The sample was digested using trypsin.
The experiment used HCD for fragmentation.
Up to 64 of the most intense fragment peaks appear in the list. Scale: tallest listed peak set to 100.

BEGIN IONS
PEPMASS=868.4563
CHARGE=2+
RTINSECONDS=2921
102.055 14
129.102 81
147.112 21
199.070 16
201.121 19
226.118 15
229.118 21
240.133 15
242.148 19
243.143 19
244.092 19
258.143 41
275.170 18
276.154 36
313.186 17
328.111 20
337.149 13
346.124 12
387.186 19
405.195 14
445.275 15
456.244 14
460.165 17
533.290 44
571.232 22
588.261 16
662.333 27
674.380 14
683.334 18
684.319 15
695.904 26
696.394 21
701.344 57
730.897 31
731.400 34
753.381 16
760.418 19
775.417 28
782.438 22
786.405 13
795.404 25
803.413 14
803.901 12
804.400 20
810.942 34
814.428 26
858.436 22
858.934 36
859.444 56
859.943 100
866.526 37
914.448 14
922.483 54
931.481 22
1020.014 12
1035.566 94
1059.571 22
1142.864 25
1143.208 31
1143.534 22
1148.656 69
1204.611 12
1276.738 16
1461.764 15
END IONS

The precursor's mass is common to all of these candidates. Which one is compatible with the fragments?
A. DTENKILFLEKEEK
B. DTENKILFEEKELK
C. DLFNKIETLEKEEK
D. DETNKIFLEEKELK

It's A: DTENKILFLEKEEK.

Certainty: 99%
Fragment annotation: 147.112 is y1, 276.154 is y2, 405.195 is y3, 533.290 is y4, 662.333 is y5, 775.417 is y6, 922.483 is y7, 1035.566 is y8, 1148.656 is y9, 1276.738 is y10, 695.904 is y11 2+, 760.418 is y12 2+, 810.942 is y13 2+, 346.124 is b3, 460.165 is b4, 588.261 is b5, 701.344 is b6, 814.428 is b7, 795.404 is b13 2+, 129.102 is y1-H2O, 258.143 is y2-H2O, 387.186 is y3-H2O, 199.070 is b2-H2O, 328.111 is b3-H2O, 571.232 is b5-NH3, 683.334 is b6-H2O, 684.319 is b6-NH3, 786.405 is b13-H2O 2+, 859.444 is precursor-H2O 2+, 859.943 is precursor-NH3 2+, 243.143 is internal NK, 244.092 is internal EN, 102.055 is imm E